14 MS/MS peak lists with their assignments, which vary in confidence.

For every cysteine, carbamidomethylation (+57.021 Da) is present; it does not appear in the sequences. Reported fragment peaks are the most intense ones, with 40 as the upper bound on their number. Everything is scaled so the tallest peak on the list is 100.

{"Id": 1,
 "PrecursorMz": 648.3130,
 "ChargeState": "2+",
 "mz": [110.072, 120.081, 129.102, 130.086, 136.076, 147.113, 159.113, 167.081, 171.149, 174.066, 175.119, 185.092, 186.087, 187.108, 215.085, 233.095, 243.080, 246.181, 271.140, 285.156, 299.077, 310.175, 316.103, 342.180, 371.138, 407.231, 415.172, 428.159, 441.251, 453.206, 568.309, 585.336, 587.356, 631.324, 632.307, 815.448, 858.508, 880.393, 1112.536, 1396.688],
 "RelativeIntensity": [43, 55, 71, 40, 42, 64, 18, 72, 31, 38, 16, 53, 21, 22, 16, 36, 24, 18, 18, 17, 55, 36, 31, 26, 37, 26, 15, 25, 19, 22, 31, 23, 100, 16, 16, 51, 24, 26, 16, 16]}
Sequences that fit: no peptide assigned

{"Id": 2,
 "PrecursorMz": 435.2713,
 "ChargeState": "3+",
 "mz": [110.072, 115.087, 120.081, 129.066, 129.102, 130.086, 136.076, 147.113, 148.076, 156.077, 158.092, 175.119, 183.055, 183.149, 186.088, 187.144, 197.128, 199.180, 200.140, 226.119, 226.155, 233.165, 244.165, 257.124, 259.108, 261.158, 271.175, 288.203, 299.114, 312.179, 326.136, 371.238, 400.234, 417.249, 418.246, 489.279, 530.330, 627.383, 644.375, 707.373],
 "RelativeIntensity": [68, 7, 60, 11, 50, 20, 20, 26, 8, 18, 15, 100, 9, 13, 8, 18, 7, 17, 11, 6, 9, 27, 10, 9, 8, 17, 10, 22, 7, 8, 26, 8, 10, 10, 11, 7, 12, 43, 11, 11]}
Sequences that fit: unknown

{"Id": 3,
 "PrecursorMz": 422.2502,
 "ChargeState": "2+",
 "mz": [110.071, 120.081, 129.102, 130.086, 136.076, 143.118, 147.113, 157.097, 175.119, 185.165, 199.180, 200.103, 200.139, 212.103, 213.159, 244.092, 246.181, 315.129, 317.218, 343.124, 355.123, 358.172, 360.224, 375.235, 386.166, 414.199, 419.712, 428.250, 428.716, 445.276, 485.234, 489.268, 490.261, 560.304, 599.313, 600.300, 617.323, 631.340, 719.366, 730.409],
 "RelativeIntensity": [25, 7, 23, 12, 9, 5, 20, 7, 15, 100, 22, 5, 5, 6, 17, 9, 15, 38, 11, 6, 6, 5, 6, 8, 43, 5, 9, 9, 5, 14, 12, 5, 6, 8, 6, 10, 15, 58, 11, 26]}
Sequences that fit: {"LVADQAVK": 0.95}
Elemental formula: C37H66N10O12
Protein's organism: Spodoptera frugiperda
Assignments:
| m/z | ion |
|---|---|
| 129.102 | y1-H2O |
| 130.086 | y1-NH3 |
| 147.113 | y1 |
| 185.165 | a2 |
| 200.103 | internal QA |
| 213.159 | b2 |
| 244.092 | internal DQ |
| 246.181 | y2 |
| 315.129 | internal ADQ |
| 317.218 | y3 |
| 386.166 | internal ADQA |
| 414.199 | internal VADQ |
| 428.250 | y4-NH3 |
| 445.276 | y4 |
| 560.304 | y5 |
| 631.340 | y6 |
| 730.409 | y7 |

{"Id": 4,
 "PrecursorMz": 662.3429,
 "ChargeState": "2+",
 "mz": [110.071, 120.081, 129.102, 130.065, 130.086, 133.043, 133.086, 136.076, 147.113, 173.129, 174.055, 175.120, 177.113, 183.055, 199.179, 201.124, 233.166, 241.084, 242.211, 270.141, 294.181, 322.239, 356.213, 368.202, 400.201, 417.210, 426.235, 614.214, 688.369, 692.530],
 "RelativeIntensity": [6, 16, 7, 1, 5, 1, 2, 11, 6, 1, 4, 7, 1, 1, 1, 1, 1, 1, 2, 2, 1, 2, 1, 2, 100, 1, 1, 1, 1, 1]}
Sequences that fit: unidentified

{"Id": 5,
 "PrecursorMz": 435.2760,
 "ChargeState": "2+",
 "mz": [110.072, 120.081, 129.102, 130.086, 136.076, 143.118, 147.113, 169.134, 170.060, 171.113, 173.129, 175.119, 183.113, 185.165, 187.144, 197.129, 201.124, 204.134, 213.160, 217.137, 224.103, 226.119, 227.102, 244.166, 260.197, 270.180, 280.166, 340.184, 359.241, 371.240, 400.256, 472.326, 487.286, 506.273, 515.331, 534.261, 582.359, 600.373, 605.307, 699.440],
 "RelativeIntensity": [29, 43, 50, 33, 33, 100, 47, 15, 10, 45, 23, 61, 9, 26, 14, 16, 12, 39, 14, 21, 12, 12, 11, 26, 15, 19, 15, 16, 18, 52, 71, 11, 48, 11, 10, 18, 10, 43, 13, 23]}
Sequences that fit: {"GLVLSPVGK": 0.95}
Elemental formula: C40H72N10O11
Assignments:
| m/z | ion |
|---|---|
| 129.102 | y1-H2O |
| 130.086 | y1-NH3 |
| 143.118 | a2 |
| 147.113 | y1 |
| 169.134 | internal PV-CO |
| 171.113 | b2 |
| 173.129 | internal LS-CO |
| 183.113 | internal LS-H2O |
| 185.165 | internal LV-CO |
| 197.129 | internal PV |
| 201.124 | internal LS |
| 204.134 | y2 |
| 213.160 | internal LV |
| 270.180 | b3 |
| 400.256 | y4 |
| 487.286 | y5 |
| 582.359 | y6-H2O |
| 600.373 | y6 |
| 699.440 | y7 |

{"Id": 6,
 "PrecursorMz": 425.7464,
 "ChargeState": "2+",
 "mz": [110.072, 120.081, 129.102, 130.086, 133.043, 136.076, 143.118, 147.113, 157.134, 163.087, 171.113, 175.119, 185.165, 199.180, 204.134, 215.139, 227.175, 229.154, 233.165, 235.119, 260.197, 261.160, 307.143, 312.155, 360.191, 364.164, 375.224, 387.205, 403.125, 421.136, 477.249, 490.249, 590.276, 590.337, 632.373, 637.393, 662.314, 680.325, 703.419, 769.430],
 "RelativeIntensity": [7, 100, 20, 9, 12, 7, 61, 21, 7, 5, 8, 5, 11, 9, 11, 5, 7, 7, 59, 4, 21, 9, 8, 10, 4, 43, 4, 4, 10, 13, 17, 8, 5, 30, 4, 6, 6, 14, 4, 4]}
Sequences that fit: {"FILLCGK": 0.95}
Elemental formula: C40H67N9O9S
Assignments:
| m/z | ion |
|---|---|
| 120.081 | imm. F |
| 129.102 | y1-H2O |
| 130.086 | y1-NH3 |
| 133.043 | imm. C(cam) |
| 147.113 | y1 |
| 199.180 | internal IL-CO |
| 204.134 | y2 |
| 227.175 | internal IL |
| 233.165 | a2 |
| 261.160 | b2 |
| 364.164 | y3 |
| 387.205 | internal LLC |
| 477.249 | y4 |
| 590.337 | y5 |
| 703.419 | y6 |

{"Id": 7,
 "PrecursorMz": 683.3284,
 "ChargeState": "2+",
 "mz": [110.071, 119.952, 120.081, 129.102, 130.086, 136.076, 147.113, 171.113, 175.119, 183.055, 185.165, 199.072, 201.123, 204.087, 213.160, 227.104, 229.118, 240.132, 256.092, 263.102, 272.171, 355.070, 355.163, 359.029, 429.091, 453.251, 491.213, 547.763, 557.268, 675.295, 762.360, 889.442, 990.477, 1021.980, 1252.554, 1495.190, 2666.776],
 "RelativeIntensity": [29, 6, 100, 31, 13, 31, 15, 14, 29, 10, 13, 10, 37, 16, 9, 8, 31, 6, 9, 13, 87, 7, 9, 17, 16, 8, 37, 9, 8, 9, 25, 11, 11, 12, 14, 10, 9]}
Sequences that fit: unknown

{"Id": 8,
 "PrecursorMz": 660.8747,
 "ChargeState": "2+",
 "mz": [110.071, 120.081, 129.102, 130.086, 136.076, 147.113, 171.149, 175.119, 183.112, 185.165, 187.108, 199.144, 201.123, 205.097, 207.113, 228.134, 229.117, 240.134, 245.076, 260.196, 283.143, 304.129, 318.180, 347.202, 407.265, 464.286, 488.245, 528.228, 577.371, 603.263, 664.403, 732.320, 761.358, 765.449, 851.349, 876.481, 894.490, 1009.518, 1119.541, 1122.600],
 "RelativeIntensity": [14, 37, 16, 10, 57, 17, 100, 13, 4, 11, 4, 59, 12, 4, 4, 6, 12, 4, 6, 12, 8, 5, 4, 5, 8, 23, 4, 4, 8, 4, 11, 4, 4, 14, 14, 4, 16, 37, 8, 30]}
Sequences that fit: unknown

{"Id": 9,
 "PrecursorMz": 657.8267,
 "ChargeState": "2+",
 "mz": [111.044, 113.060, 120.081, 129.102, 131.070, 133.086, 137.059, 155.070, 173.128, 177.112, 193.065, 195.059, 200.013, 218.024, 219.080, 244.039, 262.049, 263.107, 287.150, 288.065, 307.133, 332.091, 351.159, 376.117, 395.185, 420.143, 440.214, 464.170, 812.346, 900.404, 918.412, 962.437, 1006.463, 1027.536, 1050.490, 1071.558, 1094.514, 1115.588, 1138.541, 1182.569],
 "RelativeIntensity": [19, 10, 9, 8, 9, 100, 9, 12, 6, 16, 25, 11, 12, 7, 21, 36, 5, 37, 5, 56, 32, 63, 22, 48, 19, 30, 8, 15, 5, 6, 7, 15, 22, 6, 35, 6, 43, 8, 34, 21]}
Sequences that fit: unidentified

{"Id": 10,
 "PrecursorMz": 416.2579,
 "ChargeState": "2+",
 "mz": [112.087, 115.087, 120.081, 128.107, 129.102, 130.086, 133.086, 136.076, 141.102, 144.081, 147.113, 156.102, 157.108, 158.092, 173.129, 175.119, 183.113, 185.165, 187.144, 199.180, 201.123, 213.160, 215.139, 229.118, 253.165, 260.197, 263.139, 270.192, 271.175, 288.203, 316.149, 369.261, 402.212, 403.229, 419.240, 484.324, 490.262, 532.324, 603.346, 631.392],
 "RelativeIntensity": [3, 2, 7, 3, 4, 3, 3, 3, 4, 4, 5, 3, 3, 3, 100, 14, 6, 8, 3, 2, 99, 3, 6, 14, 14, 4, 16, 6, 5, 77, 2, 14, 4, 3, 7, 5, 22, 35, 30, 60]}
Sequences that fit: {"SLVPFLR": 0.50, "something unlisted": 0.50}
Assignments:
| m/z | ion |
|---|---|
| 112.087 | imm. R-NH3 |
| 120.081 | imm. F |
| 157.108 | y1-H2O |
| 158.092 | y1-NH3 |
| 173.129 | a2 |
| 175.119 | y1 |
| 183.113 | b2-H2O |
| 185.165 | internal LV-CO |
| 201.123 | b2 |
| 213.160 | internal LV |
| 270.192 | y2-H2O |
| 271.175 | y2-NH3 |
| 288.203 | y2 |
| 532.324 | y4 |
| 631.392 | y5 |

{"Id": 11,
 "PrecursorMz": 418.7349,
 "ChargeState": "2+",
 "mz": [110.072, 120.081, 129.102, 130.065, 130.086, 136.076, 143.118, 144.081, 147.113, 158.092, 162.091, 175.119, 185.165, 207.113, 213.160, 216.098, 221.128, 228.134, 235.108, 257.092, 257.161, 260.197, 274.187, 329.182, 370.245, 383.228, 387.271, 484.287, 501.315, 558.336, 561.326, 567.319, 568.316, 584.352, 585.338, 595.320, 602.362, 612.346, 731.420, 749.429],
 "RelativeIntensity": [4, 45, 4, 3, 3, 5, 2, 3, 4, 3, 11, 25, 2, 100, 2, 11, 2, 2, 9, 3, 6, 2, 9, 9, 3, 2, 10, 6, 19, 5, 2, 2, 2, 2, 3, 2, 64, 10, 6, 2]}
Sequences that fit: {"SFTNLVR": 0.98}
Elemental formula: C37H61N11O11
Assignments:
| m/z | ion |
|---|---|
| 120.081 | imm. F |
| 158.092 | y1-NH3 |
| 175.119 | y1 |
| 185.165 | internal LV-CO |
| 207.113 | a2 |
| 213.160 | internal LV |
| 216.098 | internal TN |
| 228.134 | internal NL |
| 235.108 | b2 |
| 257.161 | y2-NH3 |
| 274.187 | y2 |
| 329.182 | internal TNL |
| 370.245 | y3-NH3 |
| 387.271 | y3 |
| 484.287 | y4-NH3 |
| 501.315 | y4 |
| 584.352 | y5-H2O |
| 585.338 | y5-NH3 |
| 602.362 | y5 |
| 731.420 | y6-H2O |
| 749.429 | y6 |

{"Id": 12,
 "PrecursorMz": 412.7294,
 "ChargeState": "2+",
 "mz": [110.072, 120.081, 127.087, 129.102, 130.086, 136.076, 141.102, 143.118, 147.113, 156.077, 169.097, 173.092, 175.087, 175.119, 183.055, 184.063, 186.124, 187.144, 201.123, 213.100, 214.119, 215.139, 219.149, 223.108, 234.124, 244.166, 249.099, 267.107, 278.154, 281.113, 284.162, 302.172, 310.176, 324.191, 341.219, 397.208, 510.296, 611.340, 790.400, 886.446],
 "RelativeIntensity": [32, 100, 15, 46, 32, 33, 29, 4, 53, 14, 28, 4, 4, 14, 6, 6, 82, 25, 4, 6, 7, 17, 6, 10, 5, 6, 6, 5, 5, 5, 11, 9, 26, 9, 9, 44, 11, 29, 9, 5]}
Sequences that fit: {"NVTISYK": 0.90}
Elemental formula: C37H61N9O12
Assignments:
| m/z | ion |
|---|---|
| 129.102 | y1-H2O |
| 130.086 | y1-NH3 |
| 136.076 | imm. Y |
| 147.113 | y1 |
| 186.124 | a2 |
| 187.144 | internal TI-CO |
| 201.123 | internal VT |
| 214.119 | b2 |
| 215.139 | internal TI |
| 284.162 | internal TIS-H2O |
| 302.172 | internal TIS |
| 310.176 | y2 |
| 397.208 | y3 |
| 510.296 | y4 |
| 611.340 | y5 |

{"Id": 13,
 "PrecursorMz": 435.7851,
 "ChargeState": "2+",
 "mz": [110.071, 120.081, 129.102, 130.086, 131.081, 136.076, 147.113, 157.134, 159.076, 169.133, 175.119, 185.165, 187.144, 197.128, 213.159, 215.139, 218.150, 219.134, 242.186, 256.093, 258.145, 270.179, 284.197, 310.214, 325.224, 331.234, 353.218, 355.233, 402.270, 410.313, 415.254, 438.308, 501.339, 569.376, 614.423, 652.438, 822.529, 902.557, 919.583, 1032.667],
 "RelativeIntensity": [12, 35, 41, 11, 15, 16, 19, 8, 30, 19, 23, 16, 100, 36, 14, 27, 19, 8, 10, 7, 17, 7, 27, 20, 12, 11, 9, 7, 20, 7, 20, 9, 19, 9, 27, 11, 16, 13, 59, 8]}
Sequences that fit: {"TLLKPVIS": 0.35, "something unlisted": 0.65}
Assignments:
| m/z | ion |
|---|---|
| 187.144 | a2 |
| 197.128 | b2-H2O |
| 215.139 | b2 |
| 219.134 | y2 |
| 310.214 | b3-H2O |
| 325.224 | internal KPV |
| 415.254 | y4 |
| 438.308 | b4-H2O |
| 652.438 | b6 |

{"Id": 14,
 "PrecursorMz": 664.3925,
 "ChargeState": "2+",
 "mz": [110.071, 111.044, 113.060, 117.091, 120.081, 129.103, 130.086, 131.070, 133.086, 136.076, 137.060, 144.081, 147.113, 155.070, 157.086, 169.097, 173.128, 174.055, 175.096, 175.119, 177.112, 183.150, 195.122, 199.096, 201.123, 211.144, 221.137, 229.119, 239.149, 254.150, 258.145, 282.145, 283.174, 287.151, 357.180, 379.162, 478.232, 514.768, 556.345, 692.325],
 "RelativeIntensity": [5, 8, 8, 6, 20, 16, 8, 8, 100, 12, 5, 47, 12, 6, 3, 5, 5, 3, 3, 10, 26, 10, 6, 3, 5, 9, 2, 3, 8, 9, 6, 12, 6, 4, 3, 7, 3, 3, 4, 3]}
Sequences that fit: unknown

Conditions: Species in the dataset: Spodoptera frugiperda and Trichoplusia ni. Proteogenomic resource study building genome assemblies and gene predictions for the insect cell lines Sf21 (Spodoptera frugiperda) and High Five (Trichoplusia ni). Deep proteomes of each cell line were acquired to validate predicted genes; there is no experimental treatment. Cleaved with trypsin. Multiply charged fragments may be listed at their singly charged m/z, since the data were charge-deconvoluted.